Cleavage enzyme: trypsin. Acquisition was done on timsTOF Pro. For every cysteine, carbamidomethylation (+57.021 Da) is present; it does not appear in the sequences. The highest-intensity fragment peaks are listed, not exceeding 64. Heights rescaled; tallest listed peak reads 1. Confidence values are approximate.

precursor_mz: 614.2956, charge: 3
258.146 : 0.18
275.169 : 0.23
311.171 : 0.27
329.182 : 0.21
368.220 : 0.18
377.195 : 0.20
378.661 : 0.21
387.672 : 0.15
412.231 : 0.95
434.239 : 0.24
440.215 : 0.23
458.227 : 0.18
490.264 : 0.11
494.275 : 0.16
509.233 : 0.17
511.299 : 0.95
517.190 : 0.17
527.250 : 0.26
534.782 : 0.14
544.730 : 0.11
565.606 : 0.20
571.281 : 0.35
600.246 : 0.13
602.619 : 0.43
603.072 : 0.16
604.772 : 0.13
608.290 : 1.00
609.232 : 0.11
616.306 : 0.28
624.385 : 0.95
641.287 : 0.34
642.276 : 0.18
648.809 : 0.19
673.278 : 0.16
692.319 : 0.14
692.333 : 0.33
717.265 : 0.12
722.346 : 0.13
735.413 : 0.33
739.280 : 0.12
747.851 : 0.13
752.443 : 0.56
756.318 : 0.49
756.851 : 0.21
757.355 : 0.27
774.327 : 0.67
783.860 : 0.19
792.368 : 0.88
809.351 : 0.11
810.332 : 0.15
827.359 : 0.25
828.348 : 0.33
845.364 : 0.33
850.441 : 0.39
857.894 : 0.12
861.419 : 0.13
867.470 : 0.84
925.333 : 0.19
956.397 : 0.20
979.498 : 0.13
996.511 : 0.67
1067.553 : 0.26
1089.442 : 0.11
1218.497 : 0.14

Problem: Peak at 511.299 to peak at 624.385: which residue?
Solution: Peak-to-peak difference 113.086; matches leucine or isoleucine (L/I), residue mass 113.084.

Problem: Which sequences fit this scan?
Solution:
* EKAESNDAEDQIVHQK | firm

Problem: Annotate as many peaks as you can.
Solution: 275.169 y2, 412.231 y3, 511.299 y4, 624.385 y5, 752.443 y6, 867.470 y7, 434.239 y7^2, 996.511 y8, 1067.553 y9, 648.809 y11^2, 692.333 y12^2, 756.851 y13^2, 792.368 y14^2, 571.281 y15^3, 258.146 b2, 329.182 b3, 458.227 b4, 774.327 b7, 387.672 b7^2, 845.364 b8, 1089.442 b10, 783.860 b14^2, 494.275 y4-17, 735.413 y6-17, 850.441 y7-17, 979.498 y8-17, 747.851 y13-18^2, 311.171 b3-18, 440.215 b4-18, 527.250 b5-18, 641.287 b6-18, 642.276 b6-17, 756.318 b7-18, 378.661 b7-18^2, 827.359 b8-18, 828.348 b8-17, 956.397 b9-18, 600.246 b11-18^2, 608.290 precursor-18^3, 757.355 y13^2+i